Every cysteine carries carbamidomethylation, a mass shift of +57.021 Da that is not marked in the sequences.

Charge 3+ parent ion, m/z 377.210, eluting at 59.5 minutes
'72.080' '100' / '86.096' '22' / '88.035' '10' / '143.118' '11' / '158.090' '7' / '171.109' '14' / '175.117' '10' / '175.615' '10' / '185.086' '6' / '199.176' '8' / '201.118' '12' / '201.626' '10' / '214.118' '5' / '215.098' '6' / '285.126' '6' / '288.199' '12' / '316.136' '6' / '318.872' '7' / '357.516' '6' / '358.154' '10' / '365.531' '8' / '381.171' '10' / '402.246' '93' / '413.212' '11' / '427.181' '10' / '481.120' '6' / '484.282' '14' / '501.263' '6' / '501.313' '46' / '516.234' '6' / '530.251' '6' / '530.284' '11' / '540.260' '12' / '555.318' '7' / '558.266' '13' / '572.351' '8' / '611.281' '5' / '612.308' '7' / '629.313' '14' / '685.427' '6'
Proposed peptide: ETVDLAVNLR - very strong
Modifications: none | Formula: C48H84N14O17 | Calculated mass: 1128.6139 Da | Matched intensity: 68% | Cleavages seen: 6 of 9 | Precursor neutral mass: 1128.608 Da
Assigned peaks:
mz,ion
72.080,imm(V)
86.096,imm(L/I)
158.090,y1-NH3
175.117,y1
201.626,y3++
214.118,internal-VN
288.199,y2
402.246,y3
427.181,b4-H2O
484.282,y4-NH3
501.313,y4
540.260,b5-H2O
555.318,y5-NH3
558.266,b5
572.351,y5
629.313,b6
685.427,y6

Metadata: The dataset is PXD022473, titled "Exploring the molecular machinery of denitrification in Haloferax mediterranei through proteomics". Organism of origin: Haloferax mediterranei ATCC 33500. Sample conditions: strain: R-4 (ATCC 33500); material: membrane fraction (detergent micelles); genotype: wild type; treatment: anaerobic with 50 mM nitrate (denitrifying); time: 6 days anaerobic incubation; medium: 20% salt water with 0.5% yeast extract; extract: Triton X-100 solubilised membrane proteins; method: reversed-phase peptide LC, positive ESI QTOF, Auto MS/MS. For digestion, trypsin was used. For these spectra the fragmentation method was CID.